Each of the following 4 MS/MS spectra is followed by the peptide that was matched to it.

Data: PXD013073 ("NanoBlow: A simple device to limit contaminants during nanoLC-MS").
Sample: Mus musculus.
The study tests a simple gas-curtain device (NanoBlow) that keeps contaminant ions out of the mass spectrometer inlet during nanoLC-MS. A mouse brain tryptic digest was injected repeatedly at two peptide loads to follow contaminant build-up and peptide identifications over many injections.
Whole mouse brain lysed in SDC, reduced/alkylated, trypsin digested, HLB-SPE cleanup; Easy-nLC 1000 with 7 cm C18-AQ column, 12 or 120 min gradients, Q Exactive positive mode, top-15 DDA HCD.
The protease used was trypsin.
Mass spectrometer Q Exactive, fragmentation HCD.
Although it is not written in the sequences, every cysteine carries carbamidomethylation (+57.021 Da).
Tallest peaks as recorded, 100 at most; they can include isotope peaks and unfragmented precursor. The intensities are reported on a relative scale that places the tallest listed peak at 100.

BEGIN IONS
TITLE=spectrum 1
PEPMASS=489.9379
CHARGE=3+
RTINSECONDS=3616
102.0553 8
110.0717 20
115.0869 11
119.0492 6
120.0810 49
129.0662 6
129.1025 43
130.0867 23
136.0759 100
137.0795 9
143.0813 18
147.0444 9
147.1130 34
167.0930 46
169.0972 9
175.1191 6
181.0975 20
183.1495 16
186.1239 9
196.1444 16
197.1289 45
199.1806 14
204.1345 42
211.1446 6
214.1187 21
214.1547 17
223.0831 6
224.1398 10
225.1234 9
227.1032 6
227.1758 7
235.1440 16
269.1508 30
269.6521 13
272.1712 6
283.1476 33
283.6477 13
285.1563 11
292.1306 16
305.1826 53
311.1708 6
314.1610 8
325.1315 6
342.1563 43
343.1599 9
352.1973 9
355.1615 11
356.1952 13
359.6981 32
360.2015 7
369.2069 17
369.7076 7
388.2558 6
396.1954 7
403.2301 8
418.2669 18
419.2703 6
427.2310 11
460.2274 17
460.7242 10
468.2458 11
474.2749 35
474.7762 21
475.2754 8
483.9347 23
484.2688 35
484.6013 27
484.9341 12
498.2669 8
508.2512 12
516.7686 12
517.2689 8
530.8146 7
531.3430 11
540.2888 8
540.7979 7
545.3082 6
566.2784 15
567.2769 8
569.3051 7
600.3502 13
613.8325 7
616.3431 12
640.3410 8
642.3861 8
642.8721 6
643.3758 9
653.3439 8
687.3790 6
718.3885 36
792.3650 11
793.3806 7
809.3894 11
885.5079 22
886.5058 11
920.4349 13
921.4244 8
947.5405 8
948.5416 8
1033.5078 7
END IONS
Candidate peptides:
1) AAAAAAAAAAAARAAAAR (prob. 0.90)
Calculated monoisotopic mass: 1466.8066 Da; From protein: RRM domain-containing protein (Setd1b, Q3URP1)
Explained peaks:
484.2688 → precursor-NH3³⁺
484.6013 → precursor-NH3³⁺ iso1
483.9347 → precursor-H2O³⁺
214.1187 → b3
143.0813 → b2
356.1952 → b5
484.9341 → precursor-NH3³⁺ iso2
427.2310 → b6
285.1563 → b4
115.0869 → a2
186.1239 → a3
498.2669 → b7
640.3410 → b9
569.3051 → b8
540.7979 → b14²⁺
175.1191 → y1

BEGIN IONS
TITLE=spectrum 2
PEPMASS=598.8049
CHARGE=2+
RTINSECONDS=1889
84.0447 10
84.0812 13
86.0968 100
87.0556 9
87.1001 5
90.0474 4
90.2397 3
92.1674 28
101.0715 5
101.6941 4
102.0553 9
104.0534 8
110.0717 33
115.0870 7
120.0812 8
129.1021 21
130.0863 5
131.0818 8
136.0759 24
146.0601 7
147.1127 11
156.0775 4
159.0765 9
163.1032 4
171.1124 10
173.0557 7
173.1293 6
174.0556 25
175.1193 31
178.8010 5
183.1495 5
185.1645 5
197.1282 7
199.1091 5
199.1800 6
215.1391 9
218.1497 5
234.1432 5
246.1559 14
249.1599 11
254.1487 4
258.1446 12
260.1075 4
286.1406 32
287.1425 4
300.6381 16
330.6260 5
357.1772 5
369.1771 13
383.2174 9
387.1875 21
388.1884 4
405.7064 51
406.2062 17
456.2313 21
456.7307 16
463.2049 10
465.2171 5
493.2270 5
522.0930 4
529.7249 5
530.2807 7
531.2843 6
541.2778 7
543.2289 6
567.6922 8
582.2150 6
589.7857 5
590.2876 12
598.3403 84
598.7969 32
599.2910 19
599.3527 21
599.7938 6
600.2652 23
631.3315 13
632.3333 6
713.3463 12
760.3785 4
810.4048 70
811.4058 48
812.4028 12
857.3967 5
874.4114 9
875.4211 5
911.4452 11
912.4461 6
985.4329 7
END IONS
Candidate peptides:
1) DGLTPLHCGAR (prob. 0.90)
Calculated monoisotopic mass: 1195.5768 Da; From protein: Ankyrin-3 (Ank3, G5E8K5)
Explained peaks:
86.0968 → immonium L/I
810.4048 → y7
405.7064 → y7²⁺
811.4058 → y7 iso1
110.0717 → immonium H
598.7969 → precursor²⁺
286.1406 → b3
175.1193 → y1
456.2313 → y8²⁺
387.1875 → b4
406.2062 → y7²⁺ iso1
456.7307 → y8²⁺ iso1
300.6381 → y5²⁺
246.1559 → y2
369.1771 → b4-H2O
590.2876 → precursor-NH3²⁺
258.1446 → a3
812.4028 → y7 iso2
713.3463 → y6
911.4452 → y8
463.2049 → y4
171.1124 → int(GL)
215.1391 → int(LT)
173.0557 → b2
541.2778 → y10²⁺
197.1282 → int(LT-H2O)
912.4461 → y8 iso1
199.1091 → int(TP)
357.1772 → y6²⁺
87.1001 → immonium L/I iso1
589.7857 → precursor-H2O²⁺
287.1425 → b3 iso1
388.1884 → b4 iso1

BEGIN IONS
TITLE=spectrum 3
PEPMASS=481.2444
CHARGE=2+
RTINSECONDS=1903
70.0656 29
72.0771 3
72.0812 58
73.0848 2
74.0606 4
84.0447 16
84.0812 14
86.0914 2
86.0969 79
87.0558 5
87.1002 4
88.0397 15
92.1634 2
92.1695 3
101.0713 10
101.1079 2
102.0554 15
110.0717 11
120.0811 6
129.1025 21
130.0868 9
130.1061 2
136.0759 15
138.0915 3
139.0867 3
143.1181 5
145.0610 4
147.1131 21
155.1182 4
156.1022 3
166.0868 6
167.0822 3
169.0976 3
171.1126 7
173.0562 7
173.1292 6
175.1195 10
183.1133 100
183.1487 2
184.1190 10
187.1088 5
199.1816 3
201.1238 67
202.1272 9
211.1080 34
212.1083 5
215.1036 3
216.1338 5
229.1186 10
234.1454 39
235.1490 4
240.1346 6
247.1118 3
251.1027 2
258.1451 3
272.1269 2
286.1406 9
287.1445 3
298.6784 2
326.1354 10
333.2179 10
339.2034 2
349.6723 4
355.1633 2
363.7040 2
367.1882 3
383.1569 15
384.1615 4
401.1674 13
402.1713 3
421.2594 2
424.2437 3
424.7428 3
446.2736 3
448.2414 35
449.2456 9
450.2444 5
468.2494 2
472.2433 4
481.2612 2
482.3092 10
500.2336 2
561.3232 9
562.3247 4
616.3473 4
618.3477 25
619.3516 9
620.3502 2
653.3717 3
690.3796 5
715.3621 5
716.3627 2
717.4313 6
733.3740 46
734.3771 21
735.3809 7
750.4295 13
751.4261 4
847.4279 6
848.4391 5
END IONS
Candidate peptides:
1) EVDGLDVSK (prob. 0.99)
Calculated monoisotopic mass: 960.4764 Da; From protein: Cytoplasmic dynein 1 heavy chain 1 (Dync1h1, Q9JHU4)
Explained peaks:
86.0969 → immonium L/I
201.1238 → a2
72.0812 → immonium V
733.3740 → y7
234.1454 → y2
448.2414 → y4
211.1080 → b2-H2O
618.3477 → y6
129.1025 → y1-H2O
147.1131 → y1
734.3771 → y7 iso1
84.0447 → immonium E-H2O
102.0554 → a1
383.1569 → b4-H2O
88.0397 → immonium D
84.0812 → immonium K-NH3
401.1674 → b4
326.1354 → b3-H2O
333.2179 → y3
229.1186 → b2
619.3516 → y6 iso1
561.3232 → y5
449.2456 → y4 iso1
286.1406 → int(DGL)
130.0868 → y1-NH3
202.1272 → a2 iso1
171.1126 → int(GL)
173.0562 → int(DG)
735.3809 → y7 iso2
187.1088 → int(VS)
143.1181 → int(GL-CO)
216.1338 → y2-H2O
715.3621 → y7-H2O
450.2444 → y4 iso2
87.1002 → immonium L/I iso1
145.0610 → int(DG-CO)
562.3247 → y5 iso1
235.1490 → y2 iso1
384.1615 → b4-H2O iso1
472.2433 → precursor-H2O²⁺
169.0976 → int(VS-H2O)
215.1036 → int(VD)
367.1882 → y7²⁺
402.1713 → b4 iso1
287.1445 → int(DGL) iso1
716.3627 → y7-H2O iso1
101.1079 → immonium K
620.3502 → y6 iso2
130.1061 → y1-H2O iso1
272.1269 → int(VDG)
73.0848 → immonium V iso1

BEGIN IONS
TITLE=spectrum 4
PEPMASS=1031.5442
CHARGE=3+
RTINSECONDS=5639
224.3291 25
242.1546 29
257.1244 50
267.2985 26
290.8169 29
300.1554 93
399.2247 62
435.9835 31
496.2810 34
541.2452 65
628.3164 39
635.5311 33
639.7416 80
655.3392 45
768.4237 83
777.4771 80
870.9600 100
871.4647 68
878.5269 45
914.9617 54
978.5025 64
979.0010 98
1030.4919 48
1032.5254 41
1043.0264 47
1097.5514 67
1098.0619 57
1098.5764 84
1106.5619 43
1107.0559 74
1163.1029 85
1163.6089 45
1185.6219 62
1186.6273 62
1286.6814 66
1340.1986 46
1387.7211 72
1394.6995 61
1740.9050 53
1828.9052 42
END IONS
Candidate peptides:
1) ADIVQQLLQQGASPNAATTSGYTPLHLAAR (prob. 0.90)
Calculated monoisotopic mass: 3091.6051 Da; From protein: Ankyrin-3 (Ank3, G5E8K5)
Explained peaks:
870.9600 → y17²⁺
979.0010 → y20²⁺ iso1
300.1554 → b3
1163.1029 → y23²⁺
768.4237 → b7
777.4771 → y7
1107.0559 → y22²⁺ iso1
1387.7211 → y13
871.4647 → y17²⁺ iso1
1097.5514 → y22-H2O²⁺
1286.6814 → y12
978.5025 → y20²⁺
1185.6219 → y11
1186.6273 → y11 iso1
399.2247 → b4
1098.0619 → y22-H2O²⁺ iso1
1740.9050 → y17
257.1244 → int(QQ)
878.5269 → y8
655.3392 → b6
1163.6089 → y23²⁺ iso1
1106.5619 → y22²⁺